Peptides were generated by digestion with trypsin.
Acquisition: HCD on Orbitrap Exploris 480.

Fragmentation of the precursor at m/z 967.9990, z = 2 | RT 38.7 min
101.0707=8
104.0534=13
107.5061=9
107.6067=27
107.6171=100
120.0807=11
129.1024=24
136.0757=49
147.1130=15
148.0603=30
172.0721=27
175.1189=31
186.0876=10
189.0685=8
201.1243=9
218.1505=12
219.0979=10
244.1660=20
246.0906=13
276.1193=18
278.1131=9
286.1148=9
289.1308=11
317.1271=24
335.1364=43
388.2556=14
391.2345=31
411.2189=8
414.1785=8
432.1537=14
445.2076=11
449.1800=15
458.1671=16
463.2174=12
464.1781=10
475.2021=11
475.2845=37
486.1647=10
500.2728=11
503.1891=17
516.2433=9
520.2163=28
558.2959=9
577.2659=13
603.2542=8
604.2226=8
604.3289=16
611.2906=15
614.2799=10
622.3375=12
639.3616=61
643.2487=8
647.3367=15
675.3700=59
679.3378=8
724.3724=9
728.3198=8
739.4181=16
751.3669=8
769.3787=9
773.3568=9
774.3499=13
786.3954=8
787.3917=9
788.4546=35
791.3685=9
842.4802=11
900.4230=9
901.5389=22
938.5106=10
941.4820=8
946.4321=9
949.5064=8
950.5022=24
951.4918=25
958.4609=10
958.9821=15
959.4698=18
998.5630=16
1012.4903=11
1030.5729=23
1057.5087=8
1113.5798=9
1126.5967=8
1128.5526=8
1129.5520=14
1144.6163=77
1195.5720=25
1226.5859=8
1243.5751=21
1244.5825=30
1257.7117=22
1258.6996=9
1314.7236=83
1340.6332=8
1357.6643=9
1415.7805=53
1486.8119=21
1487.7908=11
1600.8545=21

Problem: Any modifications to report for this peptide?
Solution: No, none to report.

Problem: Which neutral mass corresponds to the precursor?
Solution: Taking the proton mass 1.00728 off the m/z and then multiplying by 2 gives 1933.983 Da.

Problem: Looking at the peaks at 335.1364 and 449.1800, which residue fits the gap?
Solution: Gap 114.0436: asparagine (N), residue mass 114.0429.

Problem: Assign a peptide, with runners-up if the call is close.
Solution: NGYNATGINEIIAESGIAK, probability 0.99

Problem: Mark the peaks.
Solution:
147.1130  y1
218.1505  y2
388.2556  y4
475.2845  y5
604.3289  y6
675.3700  y7
788.4546  y8
901.5389  y9
1030.5729  y10
1144.6163  y11
1257.7117  y12
1314.7236  y13
1415.7805  y14
1486.8119  y15
1600.8545  y16
172.0721  b2
335.1364  b3
449.1800  b4
520.2163  b5
791.3685  b8
129.1024  y1-H2O
201.1243  y2-NH3
1126.5967  y11-H2O
317.1271  b3-H2O
432.1537  b4-NH3
503.1891  b5-NH3
603.2542  b6-H2O
773.3568  b8-H2O
774.3499  b8-NH3
958.9821  prec-H2O^2
959.4698  prec-NH3^2
186.0876  internal-NA
278.1131  internal-YN
136.0757  imm. Y